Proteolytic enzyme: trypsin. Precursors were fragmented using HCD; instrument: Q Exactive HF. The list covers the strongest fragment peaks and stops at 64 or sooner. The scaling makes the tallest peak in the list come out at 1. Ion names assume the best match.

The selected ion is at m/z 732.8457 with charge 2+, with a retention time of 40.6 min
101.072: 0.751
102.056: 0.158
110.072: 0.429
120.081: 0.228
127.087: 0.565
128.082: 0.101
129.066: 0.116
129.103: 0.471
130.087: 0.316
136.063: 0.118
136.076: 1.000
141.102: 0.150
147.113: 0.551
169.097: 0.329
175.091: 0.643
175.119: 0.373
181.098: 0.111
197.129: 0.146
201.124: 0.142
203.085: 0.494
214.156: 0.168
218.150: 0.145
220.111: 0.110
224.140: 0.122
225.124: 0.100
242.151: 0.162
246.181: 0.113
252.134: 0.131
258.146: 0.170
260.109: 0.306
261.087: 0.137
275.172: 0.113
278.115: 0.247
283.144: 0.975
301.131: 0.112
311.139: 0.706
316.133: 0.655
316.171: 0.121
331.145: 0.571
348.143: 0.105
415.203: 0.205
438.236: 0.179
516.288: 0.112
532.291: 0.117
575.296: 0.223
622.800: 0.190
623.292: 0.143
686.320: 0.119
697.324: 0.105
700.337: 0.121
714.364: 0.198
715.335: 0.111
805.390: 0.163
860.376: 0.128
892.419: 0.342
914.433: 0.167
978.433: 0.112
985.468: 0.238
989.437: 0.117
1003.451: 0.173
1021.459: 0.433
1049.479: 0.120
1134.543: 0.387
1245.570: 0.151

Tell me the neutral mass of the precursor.
That works out to 1463.677 Da: (m/z − 1.00728) × 2.

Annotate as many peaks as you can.
immonium Q 101.07, immonium E 102.06, immonium H 110.07, y1-H2O+ 129.10, y1-NH3+ 130.09, immonium Y 136.08, y1+ 147.11, a2+ 175.09, b2+ 203.09, internal QL-CO 214.16, internal QL 242.15, y2-NH3+ 258.15, internal MQ 260.11, y2+ 275.17, internal HY 301.13, b3+ 331.15, y3+ 438.24, y4+ 575.30, y10-H2O++ 622.80, y10-NH3++ 623.29, y11++ 697.32, y6+ 805.39, y7+ 892.42, y8-H2O+ 1003.45, y8+ 1021.46, y9+ 1134.54, y10-NH3+ 1245.57

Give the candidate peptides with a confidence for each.
AMQLESTEHYQK, very high, 99%

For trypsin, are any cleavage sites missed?
No.

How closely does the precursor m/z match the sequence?
Compared with the calculated m/z (732.8430), the error amounts to +3.7 ppm.

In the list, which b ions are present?
b2 and b3.

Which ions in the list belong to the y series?
y1, y2, y3, y4, y6, y7, y8, y9 and y11.